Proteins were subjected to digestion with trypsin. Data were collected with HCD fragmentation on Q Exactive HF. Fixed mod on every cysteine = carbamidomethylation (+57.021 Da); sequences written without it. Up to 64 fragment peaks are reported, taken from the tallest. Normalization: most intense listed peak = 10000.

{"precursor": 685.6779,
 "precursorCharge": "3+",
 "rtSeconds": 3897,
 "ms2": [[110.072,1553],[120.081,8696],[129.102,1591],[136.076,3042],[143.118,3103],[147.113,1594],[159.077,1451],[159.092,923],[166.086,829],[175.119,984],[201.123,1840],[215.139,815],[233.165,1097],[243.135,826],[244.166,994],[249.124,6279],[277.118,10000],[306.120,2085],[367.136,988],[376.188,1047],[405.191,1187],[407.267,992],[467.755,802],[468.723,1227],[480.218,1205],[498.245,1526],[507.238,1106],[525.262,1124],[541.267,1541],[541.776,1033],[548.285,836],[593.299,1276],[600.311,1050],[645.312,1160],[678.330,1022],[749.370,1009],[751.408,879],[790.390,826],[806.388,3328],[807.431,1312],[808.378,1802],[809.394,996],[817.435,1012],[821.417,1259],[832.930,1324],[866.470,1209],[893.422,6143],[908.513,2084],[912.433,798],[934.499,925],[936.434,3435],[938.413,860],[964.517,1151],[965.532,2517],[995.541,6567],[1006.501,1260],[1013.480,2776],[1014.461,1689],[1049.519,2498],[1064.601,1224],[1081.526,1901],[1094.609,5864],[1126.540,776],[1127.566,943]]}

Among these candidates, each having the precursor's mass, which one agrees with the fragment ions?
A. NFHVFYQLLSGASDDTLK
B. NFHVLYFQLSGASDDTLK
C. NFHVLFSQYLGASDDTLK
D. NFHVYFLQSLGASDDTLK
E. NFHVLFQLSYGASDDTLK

Option A, NFHVFYQLLSGASDDTLK. Matches (b and y ions) = 14 for A, 10 for B, 7 for C, 10 for D and 6 for E.

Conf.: 99%
Assigned peaks:
ion	m/z
immonium H	110.07
immonium F	120.08
y1-H2O	129.10
immonium Y	136.08
y1	147.11
b7++	468.72
b4	498.25
b8++	525.26
b5	645.31
y6	678.33
y7	749.37
b14++	790.39
y8	806.39
b6	808.38
y9	893.42
b7	936.43
y10	1006.50
b8	1049.52
Probably mixed in: FEVSTDSVVLFK [z=2] - b2 277.12, b3 376.19, y3 407.27, y8 908.51, y9 995.54, y10 1094.61